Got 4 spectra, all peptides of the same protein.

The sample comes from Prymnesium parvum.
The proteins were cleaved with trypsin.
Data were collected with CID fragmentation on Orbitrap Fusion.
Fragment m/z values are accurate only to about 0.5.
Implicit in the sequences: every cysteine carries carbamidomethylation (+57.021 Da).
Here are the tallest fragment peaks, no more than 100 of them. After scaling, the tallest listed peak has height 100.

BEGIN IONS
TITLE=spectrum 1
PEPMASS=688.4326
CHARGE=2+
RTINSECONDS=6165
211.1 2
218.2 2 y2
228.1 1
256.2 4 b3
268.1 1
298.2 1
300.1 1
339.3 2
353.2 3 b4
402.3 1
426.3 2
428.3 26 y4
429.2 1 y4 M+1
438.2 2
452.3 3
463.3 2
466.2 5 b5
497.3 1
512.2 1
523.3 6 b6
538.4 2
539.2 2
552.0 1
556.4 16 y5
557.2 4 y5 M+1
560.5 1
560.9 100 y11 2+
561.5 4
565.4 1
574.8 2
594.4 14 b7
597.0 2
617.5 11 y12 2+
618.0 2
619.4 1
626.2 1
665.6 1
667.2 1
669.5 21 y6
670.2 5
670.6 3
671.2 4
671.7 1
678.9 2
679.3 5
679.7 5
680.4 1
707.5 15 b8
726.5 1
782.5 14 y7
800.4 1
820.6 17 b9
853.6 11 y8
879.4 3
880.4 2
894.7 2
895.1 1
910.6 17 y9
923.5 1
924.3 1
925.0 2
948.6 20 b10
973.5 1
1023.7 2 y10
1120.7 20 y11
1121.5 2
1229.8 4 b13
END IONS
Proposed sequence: AALPIGAIIQPLAK
Confidence in the match: very strong

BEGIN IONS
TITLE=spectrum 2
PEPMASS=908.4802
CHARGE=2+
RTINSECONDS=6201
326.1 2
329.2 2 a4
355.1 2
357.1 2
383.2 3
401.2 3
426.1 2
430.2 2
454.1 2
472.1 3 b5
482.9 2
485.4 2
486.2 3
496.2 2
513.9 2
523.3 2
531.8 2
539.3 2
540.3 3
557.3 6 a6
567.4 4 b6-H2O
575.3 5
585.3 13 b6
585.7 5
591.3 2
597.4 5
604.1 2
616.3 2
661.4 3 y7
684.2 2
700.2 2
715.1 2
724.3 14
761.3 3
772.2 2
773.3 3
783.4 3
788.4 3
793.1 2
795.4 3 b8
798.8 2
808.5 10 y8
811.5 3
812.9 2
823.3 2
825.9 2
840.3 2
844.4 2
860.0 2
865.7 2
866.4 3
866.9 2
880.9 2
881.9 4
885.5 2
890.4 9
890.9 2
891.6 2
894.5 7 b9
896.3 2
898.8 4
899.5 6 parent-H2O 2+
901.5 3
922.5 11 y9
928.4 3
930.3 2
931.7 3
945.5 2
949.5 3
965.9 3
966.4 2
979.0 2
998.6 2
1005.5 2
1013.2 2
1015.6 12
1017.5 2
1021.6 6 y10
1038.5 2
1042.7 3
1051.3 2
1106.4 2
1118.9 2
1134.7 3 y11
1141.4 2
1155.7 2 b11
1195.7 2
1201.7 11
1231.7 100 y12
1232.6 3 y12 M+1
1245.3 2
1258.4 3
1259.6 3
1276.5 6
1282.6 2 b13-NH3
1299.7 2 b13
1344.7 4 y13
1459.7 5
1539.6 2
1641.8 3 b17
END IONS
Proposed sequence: AEGVDIPIVNFGSSGVVR
Confidence in the match: very strong

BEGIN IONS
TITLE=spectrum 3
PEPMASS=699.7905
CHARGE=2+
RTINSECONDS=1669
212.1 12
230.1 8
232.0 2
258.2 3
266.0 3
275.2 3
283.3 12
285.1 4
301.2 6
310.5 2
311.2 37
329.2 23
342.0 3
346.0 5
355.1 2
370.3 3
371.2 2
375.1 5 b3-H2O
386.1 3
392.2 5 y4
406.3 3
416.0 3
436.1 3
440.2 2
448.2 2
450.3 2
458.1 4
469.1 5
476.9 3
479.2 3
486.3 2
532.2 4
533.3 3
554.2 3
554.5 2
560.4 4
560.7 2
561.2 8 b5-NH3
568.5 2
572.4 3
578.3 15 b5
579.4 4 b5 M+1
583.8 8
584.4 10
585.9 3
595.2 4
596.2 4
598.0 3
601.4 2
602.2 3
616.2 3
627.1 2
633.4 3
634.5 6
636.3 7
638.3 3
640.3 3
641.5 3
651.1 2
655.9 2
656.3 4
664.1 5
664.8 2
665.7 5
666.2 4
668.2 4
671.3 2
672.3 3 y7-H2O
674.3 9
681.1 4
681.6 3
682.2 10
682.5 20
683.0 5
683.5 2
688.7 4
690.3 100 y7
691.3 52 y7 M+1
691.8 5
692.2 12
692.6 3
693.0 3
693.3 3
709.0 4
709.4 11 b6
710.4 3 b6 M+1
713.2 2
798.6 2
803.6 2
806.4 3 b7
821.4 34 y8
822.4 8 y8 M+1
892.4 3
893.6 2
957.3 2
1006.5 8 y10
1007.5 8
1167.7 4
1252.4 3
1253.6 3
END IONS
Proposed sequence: MTCNAMPNSSSAK
Confidence in the match: very strong

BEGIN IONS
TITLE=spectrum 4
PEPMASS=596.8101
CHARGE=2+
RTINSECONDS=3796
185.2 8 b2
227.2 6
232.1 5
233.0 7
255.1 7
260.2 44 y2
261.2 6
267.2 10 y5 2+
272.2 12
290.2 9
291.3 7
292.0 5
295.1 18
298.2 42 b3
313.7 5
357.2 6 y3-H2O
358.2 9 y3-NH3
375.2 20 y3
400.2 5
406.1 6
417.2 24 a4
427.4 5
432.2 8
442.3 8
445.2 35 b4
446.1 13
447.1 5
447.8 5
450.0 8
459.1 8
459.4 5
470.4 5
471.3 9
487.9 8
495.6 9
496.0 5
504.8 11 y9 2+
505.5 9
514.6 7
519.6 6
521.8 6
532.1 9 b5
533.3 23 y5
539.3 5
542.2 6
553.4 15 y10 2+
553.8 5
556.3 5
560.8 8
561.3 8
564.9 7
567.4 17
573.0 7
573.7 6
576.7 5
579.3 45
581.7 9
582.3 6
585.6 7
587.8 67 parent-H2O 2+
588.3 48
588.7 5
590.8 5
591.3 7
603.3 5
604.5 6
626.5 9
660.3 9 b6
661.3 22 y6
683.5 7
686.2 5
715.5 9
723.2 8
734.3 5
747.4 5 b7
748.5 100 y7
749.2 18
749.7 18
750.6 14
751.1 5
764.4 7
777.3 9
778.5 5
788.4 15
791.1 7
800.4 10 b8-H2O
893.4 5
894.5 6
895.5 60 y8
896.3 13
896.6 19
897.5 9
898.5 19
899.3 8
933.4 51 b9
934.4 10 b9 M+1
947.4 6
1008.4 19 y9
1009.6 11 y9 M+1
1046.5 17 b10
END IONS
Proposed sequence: SPLFSQSADIK
Confidence in the match: very strong

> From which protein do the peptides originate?
Protein transport protein SEC24 (AB1Y20_007747, A0AB34ISS6).

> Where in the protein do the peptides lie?
MTCNAMPNSSSAK (173-185), AALPIGAIIQPLAK (188-201), AEGVDIPIVNFGSSGVVR (202-219), SPLFSQSADIK (699-709).

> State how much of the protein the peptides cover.
6% coverage, from 56 of 881 residues.